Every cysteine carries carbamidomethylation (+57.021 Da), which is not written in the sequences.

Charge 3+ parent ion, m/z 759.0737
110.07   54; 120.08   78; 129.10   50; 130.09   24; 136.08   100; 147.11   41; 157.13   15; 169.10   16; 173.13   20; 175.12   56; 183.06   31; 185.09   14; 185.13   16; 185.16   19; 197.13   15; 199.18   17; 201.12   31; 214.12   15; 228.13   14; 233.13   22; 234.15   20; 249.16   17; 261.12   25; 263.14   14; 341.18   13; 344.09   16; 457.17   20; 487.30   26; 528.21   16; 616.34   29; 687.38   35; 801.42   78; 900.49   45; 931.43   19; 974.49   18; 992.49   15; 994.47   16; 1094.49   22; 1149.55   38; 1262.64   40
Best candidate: ASGLETHPELGGLLVNAELQAR
Estimated probability: 0.90
Chemical formula: C98H163N29O33
Calculated mass: 2274.1968 Da
Mass error: +1.1 ppm
Share of listed intensity explained: 36%
Measured neutral mass: 2274.199 Da
Fragment annotation:
- imm(H), 110.07
- y1, 175.12
- internal LGG, 228.13
- y4, 487.30
- y5, 616.34
- y6, 687.38
- y7, 801.42
- y8, 900.49
- b12, 1149.55
- b13, 1262.64

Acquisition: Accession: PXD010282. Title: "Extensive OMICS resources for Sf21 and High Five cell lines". Organisms in this study: Spodoptera frugiperda and Trichoplusia ni. Sample conditions: strain: Sf21; material: cells; extract: tryptic peptides, high pH reversed-phase prefractionated; method: MaxQuant Andromeda peak list, HCD FTMS. Proteins were proteolysed with trypsin. Processing: isotope clusters collapsed and converted to charge 1; other peaks left as measured.